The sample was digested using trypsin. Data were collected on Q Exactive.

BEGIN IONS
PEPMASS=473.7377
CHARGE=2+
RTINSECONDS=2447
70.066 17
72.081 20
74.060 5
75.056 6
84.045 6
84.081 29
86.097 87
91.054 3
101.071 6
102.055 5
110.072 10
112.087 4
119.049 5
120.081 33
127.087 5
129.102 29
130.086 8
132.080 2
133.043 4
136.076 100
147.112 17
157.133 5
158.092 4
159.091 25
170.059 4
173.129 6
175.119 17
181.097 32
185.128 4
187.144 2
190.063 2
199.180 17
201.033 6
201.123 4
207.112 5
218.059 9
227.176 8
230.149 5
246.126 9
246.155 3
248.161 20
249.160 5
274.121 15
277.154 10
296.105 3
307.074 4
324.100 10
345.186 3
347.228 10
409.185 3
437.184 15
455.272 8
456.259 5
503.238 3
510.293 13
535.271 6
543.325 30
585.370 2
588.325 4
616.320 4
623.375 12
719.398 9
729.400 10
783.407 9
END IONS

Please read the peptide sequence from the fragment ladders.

The neutral mass is 945.461 Da for the 2+ precursor at m/z 473.7377.

The y-ion series, read from the C-terminus, with a start of 19.018 (water plus a proton):
y1 147.112: +128.094 = K
y2 248.161: +101.049 = T
y3 347.228: +99.067 = V
y4 510.293: +163.065 = Y
y5 623.375: +113.082 = L/I
y6 783.407: +160.032 = C(+57.02)
Last y ion to whole peptide (MH+): 163.06 = Y

b series | from N-terminus | start H+ (1.007):
b2 324.100: +323.093 = maybe C(+57.02) + Y; order not shown
b3 437.184: +113.084 = L/I

The peptide that matches is YC[Carbamidomethyl]IYVTK, with a calculated mass of 945.463 Da. Caveat: nothing in these steps tells L from I.

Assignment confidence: 99%
Explained peaks:
72.081	V immonium
74.060	T immonium
84.081	K-NH3 immonium
86.097	L/I immonium
129.102	y1-H2O
130.086	y1-NH3
133.043	C(cam) immonium
136.076	Y immonium
147.112	y1
173.129	internal VT-CO
201.123	internal VT
230.149	y2-H2O
246.126	internal C[Carbamidomethyl]I-CO
248.161	y2
249.160	internal IY-CO
274.121	internal C[Carbamidomethyl]I
277.154	internal IY
296.105	a2
324.100	b2
347.228	y3
409.185	a3
437.184	b3
510.293	y4
623.375	y5
783.407	y6